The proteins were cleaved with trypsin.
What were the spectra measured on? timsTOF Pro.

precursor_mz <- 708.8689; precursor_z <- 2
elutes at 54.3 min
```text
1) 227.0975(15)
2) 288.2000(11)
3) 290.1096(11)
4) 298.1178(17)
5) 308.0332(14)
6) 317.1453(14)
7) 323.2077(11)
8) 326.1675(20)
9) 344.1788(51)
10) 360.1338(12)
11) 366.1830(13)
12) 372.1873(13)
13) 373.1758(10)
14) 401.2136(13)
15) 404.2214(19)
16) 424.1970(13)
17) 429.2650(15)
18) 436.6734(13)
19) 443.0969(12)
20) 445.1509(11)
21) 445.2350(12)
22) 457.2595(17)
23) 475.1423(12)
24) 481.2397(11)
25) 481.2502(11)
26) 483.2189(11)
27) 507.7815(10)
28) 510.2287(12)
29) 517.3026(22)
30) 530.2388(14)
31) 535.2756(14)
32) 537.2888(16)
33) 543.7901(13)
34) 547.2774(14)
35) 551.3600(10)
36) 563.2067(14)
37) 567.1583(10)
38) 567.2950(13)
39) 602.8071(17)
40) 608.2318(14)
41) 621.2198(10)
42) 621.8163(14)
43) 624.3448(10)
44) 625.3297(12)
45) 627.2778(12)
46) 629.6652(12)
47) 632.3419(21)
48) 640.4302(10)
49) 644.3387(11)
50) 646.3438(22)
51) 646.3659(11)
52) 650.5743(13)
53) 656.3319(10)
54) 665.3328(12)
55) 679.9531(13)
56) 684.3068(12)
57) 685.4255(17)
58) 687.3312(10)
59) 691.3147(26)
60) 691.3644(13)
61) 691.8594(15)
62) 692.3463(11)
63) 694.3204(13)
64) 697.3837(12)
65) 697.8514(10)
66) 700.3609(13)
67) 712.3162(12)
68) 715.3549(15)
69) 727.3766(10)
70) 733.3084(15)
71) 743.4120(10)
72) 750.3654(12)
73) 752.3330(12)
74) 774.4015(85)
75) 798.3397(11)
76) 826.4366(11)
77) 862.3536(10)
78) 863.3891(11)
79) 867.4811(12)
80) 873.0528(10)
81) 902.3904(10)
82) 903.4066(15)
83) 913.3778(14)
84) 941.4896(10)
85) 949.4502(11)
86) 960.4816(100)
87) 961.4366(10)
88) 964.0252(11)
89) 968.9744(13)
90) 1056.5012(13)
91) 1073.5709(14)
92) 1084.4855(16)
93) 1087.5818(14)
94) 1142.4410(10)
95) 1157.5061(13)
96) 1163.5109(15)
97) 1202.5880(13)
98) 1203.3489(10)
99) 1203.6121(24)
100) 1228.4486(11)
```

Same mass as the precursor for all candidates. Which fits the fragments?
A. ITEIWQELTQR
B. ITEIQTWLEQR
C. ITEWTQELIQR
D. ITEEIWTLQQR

A, sequence ITEIWQELTQR.

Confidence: very high
Fragment ions: 404.2214 = y3 | 517.3026 = y4 | 646.3438 = y5 | 774.4015 = y6 | 960.4816 = y7 | 1073.5709 = y8 | 537.2888 = y8++ | 1202.5880 = y9 | 344.1788 = b3 | 457.2595 = b4 | 326.1675 = b3-H2O | 625.3297 = b5-H2O | 429.2650 = a4 | 700.3609 = parent-NH3++